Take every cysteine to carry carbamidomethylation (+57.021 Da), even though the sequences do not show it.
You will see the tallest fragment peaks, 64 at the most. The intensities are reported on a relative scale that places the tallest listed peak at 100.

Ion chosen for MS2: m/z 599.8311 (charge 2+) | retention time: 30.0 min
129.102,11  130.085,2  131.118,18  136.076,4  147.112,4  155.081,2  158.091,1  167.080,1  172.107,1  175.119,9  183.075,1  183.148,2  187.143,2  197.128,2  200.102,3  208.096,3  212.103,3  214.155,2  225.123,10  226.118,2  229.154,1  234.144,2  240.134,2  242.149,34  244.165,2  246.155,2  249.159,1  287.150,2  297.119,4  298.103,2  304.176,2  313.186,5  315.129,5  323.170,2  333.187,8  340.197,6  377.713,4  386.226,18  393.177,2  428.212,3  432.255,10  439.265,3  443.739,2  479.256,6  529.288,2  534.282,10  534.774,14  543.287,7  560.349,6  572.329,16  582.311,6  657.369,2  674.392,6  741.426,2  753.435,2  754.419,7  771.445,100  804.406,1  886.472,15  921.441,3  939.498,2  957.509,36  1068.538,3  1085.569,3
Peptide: LQADPNKVSAR (99%)
Precursor error: +0.9 ppm | Matched intensity: 77% | Organism: Homo sapiens | Observed mass: 1197.648 Da
Assignments: 175.119: y1 | 246.155: y2 | 333.187: y3 | 432.255: y4 | 560.349: y5 | 674.392: y6 | 771.445: y7 | 386.226: y7^2+ | 886.472: y8 | 443.739: y8^2+ | 957.509: y9 | 479.256: y9^2+ | 1085.569: y10 | 543.287: y10^2+ | 242.149: b2 | 313.186: b3 | 428.212: b4 | 158.091: y1-NH3 | 657.369: y6-NH3 | 753.435: y7-H2O | 754.419: y7-NH3 | 377.713: y7-NH3^2+ | 939.498: y9-H2O | 1068.538: y10-NH3 | 534.282: y10-H2O^2+ | 534.774: y10-NH3^2+ | 225.123: b2-NH3 | 214.155: a2 | 172.107: internal QA-CO | 200.102: internal QA | 212.103: internal PN | 315.129: internal QAD | 340.197: internal PNK | 439.265: internal PNKV

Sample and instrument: Organism(s): Homo sapiens. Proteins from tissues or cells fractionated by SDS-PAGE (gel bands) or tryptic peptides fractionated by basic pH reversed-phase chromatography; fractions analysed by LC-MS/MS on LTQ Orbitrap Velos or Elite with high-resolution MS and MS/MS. Sample details: clinical group: histologically normal; time: fetal; material: liver; extract: basic reversed-phase peptide fractionation; method: basic reversed-phase fractionation, LTQ Orbitrap Elite; fraction: 22. Peptide fragmentation: HCD.